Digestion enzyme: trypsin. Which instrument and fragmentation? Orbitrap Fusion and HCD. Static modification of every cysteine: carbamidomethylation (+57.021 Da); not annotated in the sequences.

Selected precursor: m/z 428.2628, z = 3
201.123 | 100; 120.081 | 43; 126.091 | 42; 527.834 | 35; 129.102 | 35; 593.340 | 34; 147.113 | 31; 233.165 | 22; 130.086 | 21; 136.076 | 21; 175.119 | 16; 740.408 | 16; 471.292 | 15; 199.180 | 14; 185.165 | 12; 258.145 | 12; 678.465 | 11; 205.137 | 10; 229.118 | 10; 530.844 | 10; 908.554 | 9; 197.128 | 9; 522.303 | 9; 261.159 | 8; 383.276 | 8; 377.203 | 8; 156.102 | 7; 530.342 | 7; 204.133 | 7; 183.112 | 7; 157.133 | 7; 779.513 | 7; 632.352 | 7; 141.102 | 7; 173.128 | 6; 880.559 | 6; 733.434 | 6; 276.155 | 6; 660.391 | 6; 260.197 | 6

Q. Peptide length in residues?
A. 11 amino acid residues.

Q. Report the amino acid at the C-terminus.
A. The residue is lysine (K).

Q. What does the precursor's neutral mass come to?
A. Computed: 1281.767 Da. Method: (m/z − 1.00728) × 3.

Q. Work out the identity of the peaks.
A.
147.11,y1 +K
276.16,y2 +E
377.20,y3 +T
471.29,y8(2+)
527.83,y9(2+) +I
229.12,b2 +DI
129.10,y1-18
130.09,y1-17
258.15,y2-18
201.12,a2
383.28,internal-ILR

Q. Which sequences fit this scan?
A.
* DIILRPVVTEK [99%]

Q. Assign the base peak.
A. m/z 201.123 is a2: the first 2 residues (DI), charge 1+, minus CO.

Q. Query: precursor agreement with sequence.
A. Error in ppm: +0.7 (calculated m/z 428.2625).

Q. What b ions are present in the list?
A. b2.